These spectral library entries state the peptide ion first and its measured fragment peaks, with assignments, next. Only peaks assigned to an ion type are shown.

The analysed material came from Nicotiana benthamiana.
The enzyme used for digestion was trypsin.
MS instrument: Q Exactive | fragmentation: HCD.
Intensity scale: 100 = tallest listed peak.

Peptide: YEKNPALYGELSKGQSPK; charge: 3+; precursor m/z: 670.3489
> (169.096;11) = int PA
> (212.102;10) = int NP
> (244.165;24) = y2
> (265.117;33) = a2
> (282.181;14) = int PAL
> (293.112;20) = b2
> (515.776;10) = y10++
> (516.278;28) = y5
> (535.251;41) = b4
> (572.980;22) = y16+++
> (597.317;15) = y11++
> (644.374;16) = y6
> (664.343;9) = p-H2O+++
> (703.335;14) = b6
> (731.404;46) = y7
> (737.898;100) = y14++
> (794.921;33) = y15++
> (816.424;17) = b7
> (844.489;26) = y8
> (858.966;36) = y16++
> (973.525;9) = y9
> (1030.551;51) = y10
> (1165.553;11) = b10
> (1193.614;43) = y11
> (1306.700;14) = y12
Confidence: confident, 99%

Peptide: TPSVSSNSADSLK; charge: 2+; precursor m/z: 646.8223
> (157.097;5) = int PS-CO
> (159.113;14) = int SV-CO
> (167.081;3) = int PS-H2O
> (171.113;29) = a2
> (185.092;10) = int PS
> (187.108;8) = int SV
> (199.108;36) = b2
> (258.145;5) = a3
> (260.197;3) = y2
> (266.150;7) = int PSV-H2O
> (268.129;21) = b3-H2O
> (284.161;6) = int PSV
> (286.140;16) = b3
> (347.230;17) = y3
> (357.214;6) = a4
> (367.199;11) = b4-H2O
> (385.208;5) = b4
> (462.257;6) = y4
> (472.243;3) = b5
> (533.292;5) = y5
> (538.766;5) = y11-H2O++
> (587.294;3) = y12-H2O++
> (596.297;31) = y12++
> (620.326;7) = y6
> (638.314;9) = p-NH3++
> (734.368;12) = y7
> (821.400;23) = y8
> (890.424;5) = y9-H2O
> (908.432;100) = y9
> (1007.502;32) = y10
> (1076.519;5) = y11-H2O
> (1094.532;56) = y11
> (1191.580;5) = y12
Confidence: confident, 99%

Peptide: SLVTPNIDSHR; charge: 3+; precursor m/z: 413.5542
> (173.128;100) = a2
> (201.123;23) = b2
> (314.164;13) = y5++
> (419.712;44) = y7++
> (514.234;31) = y4
> (741.362;30) = y6
> (838.415;26) = y7
Confidence: confident, 99%

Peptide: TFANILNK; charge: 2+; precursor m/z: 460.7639
> (221.128;100) = a2
> (244.129;4) = y2-NH3
> (249.123;14) = b2
> (261.155;19) = y2
> (299.171;17) = int ANI
> (374.239;12) = y3
> (412.256;4) = int ANIL
> (487.325;5) = y4
> (601.370;10) = y5
> (672.402;45) = y6
> (757.386;8) = b7-NH3
> (819.470;6) = y7
Confidence: confident, 99%

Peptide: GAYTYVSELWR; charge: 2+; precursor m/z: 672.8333
> (158.092;4) = y1-NH3
> (159.091;3) = W immonium
> (175.118;19) = y1
> (237.122;23) = int YT-CO
> (247.107;18) = int YT-H2O
> (265.117;22) = int YT
> (292.128;18) = b3
> (344.171;7) = y2-NH3
> (361.197;12) = y2
> (375.165;24) = b4-H2O
> (393.176;15) = b4
> (457.256;3) = y3-NH3
> (474.284;13) = y3
> (538.225;9) = b5-H2O
> (556.243;3) = b5
> (599.798;6) = y9-H2O++
> (603.323;13) = y4
> (637.297;4) = b6-H2O
> (655.310;4) = b6
> (663.827;5) = p-H2O++
> (690.354;85) = y5
> (789.422;100) = y6
> (952.485;97) = y7
> (1035.522;4) = y8-H2O
> (1053.532;69) = y8
> (1216.601;8) = y9
Confidence: confident, 99%